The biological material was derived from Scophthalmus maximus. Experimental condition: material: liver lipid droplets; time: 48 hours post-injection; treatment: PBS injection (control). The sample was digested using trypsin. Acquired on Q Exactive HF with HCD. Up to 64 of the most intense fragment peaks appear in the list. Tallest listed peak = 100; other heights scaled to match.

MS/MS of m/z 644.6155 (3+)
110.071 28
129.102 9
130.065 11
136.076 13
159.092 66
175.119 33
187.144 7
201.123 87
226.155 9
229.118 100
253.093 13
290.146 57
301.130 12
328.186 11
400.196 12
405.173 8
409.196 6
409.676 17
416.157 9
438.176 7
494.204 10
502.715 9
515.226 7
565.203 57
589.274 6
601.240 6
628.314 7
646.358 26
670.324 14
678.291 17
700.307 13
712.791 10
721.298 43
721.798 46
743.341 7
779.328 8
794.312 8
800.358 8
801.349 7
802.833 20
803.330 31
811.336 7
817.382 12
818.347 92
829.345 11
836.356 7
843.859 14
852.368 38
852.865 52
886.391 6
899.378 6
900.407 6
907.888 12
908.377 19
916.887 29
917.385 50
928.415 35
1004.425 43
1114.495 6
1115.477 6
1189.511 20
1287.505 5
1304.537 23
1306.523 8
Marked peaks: none made
Leading candidate: not identified